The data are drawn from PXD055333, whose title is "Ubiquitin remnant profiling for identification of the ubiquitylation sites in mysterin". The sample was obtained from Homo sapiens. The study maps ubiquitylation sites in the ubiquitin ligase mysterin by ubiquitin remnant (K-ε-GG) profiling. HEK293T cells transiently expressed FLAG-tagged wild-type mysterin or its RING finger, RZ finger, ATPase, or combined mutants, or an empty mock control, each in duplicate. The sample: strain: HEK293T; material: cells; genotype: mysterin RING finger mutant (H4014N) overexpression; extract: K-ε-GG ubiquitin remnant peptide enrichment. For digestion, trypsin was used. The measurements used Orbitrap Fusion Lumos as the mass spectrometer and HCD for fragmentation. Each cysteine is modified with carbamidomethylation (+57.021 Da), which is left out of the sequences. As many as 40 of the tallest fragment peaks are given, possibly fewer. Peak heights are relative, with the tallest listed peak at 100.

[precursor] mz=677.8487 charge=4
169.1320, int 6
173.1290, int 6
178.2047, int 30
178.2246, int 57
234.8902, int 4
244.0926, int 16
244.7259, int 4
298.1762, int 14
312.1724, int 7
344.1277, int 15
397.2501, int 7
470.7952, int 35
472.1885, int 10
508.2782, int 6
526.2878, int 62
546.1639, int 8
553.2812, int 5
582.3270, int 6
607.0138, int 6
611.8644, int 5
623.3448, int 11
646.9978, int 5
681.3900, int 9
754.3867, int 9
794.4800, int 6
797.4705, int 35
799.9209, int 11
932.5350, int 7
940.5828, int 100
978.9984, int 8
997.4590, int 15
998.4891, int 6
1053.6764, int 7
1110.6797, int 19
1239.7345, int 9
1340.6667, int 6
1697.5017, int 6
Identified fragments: 940.5828 (y7); 526.2878 (b5); 470.7952 (y7^2); 1110.6797 (y9); 244.0926 (int. DQ); 344.1277 (int. PMD); 997.4590 (b9); 298.1762 (b3); 623.3448 (b6); 799.9209 (y13^2); 472.1885 (int. PMDQ); 1239.7345 (y10); 754.3867 (b7); 681.3900 (int. PEK[GG]LV); 1053.6764 (y8); 397.2501 (b4); 169.1320 (a2); 582.3270 (int. LPEK[GG]); 794.4800 (int. PEK[GG]LVI); 508.2782 (b5-H2O); 611.8644 (y10-NH3^2)
Sequence: PVTVEPMDQLDDEEGLPEK[GG]LVIK
Conf.: highly likely
Not ruled out: PVTVEPMDQLDDEEGLPEKLVIK[GG] (less likely)
The doubt is over which residue is modified.
Share of listed intensity explained: 65%; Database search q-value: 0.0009; From protein: Non-POU domain-containing octamer-binding protein (NONO, Q15233); Organism: Homo sapiens